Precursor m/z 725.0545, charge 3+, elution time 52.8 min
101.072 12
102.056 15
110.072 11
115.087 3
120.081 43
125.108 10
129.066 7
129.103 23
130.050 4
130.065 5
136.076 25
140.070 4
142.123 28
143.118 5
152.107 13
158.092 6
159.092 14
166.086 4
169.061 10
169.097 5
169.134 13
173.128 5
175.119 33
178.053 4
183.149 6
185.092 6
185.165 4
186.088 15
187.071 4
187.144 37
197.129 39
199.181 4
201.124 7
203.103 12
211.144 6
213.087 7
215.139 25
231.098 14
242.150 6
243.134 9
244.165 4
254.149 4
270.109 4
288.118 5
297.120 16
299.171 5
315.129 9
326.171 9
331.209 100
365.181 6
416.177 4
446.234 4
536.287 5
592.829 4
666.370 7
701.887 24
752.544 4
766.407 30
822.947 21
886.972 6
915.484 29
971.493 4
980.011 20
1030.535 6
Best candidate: LTEGQLEAFLRPC[Carbamidomethyl]IVN[Deamidated]GVR
Match confidence: 99%
Also possible: -
Mods: carbamidomethylation on C13 and deamidation on N16
Molecular formula: C95H157N27O29S
Theoretical neutral mass: 2172.1361 Da
Taxon: Macrostomum lignano
Precursor neutral mass: 2172.142 Da
Stretches of unproven order: E3-G4, P12-V15, G17-V18
Fragment annotation: 175.119 is y1; 331.209 is y3; 446.234 is y4; 915.484 is y8; 536.287 is y9²⁺; 592.829 is y10²⁺; 666.370 is y11²⁺; 701.887 is y12²⁺; 766.407 is y13²⁺; 822.947 is y14²⁺; 886.972 is y15²⁺; 980.011 is y17²⁺; 1030.535 is y18²⁺; 215.139 is b2; 158.092 is y1-NH3; 197.129 is b2-H2O; 326.171 is b3-H2O; 971.493 is b9-H2O; 187.144 is a2; 169.061 is internal-EG-H2O; 186.088 is internal-GQ; 187.071 is internal-EG; 203.103 is internal-TE-CO; 213.087 is internal-TE-H2O; 231.098 is internal-TE; 242.150 is internal-QL; 243.134 is internal-LE; 270.109 is internal-TEG-H2O; 288.118 is internal-TEG; 297.120 is internal-EGQ-H2O; 299.171 is internal-GQL; 315.129 is internal-EGQ; 416.177 is internal-TEGQ; 101.072 is imm(Q); 102.056 is imm(E); 120.081 is imm(F)

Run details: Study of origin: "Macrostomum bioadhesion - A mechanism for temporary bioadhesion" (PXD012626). The sample was obtained from Macrostomum lignano. Experimental condition: strain: DV1. Enzyme used for proteolysis: trypsin. Precursors were fragmented using HCD; instrument: Q Exactive.